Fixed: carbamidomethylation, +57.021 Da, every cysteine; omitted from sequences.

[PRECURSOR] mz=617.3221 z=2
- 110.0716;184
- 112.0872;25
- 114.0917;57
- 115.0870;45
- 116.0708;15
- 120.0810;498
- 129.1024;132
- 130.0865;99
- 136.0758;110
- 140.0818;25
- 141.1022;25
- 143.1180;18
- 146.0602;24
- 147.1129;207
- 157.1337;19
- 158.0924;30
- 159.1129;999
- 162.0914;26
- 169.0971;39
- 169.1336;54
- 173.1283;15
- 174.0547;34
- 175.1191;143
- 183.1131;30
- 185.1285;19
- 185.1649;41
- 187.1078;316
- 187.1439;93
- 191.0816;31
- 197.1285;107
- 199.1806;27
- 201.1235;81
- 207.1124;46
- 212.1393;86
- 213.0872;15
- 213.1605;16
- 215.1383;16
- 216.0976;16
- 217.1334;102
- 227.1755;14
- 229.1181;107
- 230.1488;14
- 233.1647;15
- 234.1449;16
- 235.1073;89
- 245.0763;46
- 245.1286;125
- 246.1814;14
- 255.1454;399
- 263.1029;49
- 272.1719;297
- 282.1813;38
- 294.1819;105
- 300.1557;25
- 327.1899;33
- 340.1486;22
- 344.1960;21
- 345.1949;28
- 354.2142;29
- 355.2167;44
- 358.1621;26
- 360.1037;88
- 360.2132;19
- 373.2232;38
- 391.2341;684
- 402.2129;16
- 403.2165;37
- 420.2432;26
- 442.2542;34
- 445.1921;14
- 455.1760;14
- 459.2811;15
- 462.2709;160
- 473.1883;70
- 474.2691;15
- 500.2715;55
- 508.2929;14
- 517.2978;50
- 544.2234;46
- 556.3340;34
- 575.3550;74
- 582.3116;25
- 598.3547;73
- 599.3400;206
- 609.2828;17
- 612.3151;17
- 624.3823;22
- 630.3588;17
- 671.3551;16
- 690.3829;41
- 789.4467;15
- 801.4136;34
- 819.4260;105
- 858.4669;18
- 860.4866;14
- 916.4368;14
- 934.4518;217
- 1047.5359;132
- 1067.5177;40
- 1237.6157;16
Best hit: SVIDEDLAPFK
Confidence: 0.99
Modifications: none
Elemental formula: C56H88N12O19
Monoisotopic mass: 1232.6289 Da
Bond coverage: 9 of 10
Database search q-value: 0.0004
Order taken from the database: S1-V2
Fragment annotation:
  120.08 imm. F
  129.10 y(1)-H2O
  130.09 y(1)-NH3
  147.11 y(1)
  157.13 int LA-CO
  159.11 a(2)
  169.10 b(2)-H2O
  185.13 int LA
  185.16 int VI-CO
  187.11 b(2)
  201.12 int ID-CO
  213.16 int VI
  217.13 int PF-CO
  229.12 int ID
  245.08 int DE
  245.13 int PF
  282.18 b(3)-H2O
  294.18 y(2)
  300.16 int DLA
  340.15 int IDE-H2O
  358.16 int IDE
  360.10 int DED
  373.22 y(3)-H2O
  391.23 y(3)
  462.27 y(4)
  473.19 int IDED
  575.36 y(5)
  690.38 y(6)
  801.41 y(7)-H2O
  819.43 y(7)
  916.44 y(8)-H2O
  934.45 y(8)
  1047.54 y(9)

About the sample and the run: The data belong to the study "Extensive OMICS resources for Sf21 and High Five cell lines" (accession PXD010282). Species listed for the study: Spodoptera frugiperda and Trichoplusia ni. The sample: strain: Sf21; material: cells; extract: tryptic peptides, high pH reversed-phase prefractionated; method: MaxQuant Andromeda peak list, HCD FTMS. Proteins were subjected to digestion with trypsin. Peaks come from MaxQuant's processed lists, in which most multiply charged fragments are given as 1+.